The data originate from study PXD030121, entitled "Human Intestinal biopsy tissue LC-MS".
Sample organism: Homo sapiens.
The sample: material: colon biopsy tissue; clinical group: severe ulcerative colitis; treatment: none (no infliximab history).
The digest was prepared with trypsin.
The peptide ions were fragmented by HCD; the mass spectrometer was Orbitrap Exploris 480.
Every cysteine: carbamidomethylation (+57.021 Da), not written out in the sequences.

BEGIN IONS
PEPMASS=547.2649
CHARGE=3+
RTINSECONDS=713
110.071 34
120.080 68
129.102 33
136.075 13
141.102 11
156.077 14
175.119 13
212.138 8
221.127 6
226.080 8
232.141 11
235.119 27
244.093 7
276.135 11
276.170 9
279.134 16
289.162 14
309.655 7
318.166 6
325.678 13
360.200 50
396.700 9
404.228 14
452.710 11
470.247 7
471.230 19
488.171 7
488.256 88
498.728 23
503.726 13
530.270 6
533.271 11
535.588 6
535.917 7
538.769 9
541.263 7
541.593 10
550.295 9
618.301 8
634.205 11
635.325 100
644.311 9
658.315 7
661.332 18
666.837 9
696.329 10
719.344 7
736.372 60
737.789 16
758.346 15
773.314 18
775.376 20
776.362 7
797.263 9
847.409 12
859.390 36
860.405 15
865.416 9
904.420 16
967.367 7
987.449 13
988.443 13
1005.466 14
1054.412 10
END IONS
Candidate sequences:
- KFQEQNETFQANR (99%)
Calculated monoisotopic mass: 1638.7750 Da; Precursor mass error: -1.3 ppm; Cleavages seen: 11 of 12; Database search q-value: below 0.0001; Organism: Homo sapiens; Observed mass: 1638.773 Da; Order not fixed by the main ion series: K1-F2
Annotated peaks:
  635.325 y5
  488.256 y4
  120.080 immonium F
  736.372 y6
  360.200 y3
  775.376 b6
  471.230 y4-NH3
  661.332 b5
  904.420 b7
  758.346 b6-NH3
  1005.466 b8
  289.162 y2
  404.228 b3
  988.443 b8-NH3
  175.119 y1
  987.449 b8-H2O
  847.409 y7-H2O
  452.710 b7^2
  533.271 b4
  276.135 internal FQ
  541.593 precursor-NH3^3
  865.416 y7
  644.311 b5-NH3
  276.170 b2
  226.080 internal NE-H2O
  618.301 y5-NH3
  470.247 y4-H2O
  541.263 precursor-H2O^3
  719.344 y6-NH3
  244.093 internal NE
  309.655 y5-NH3^2
  318.166 y5^2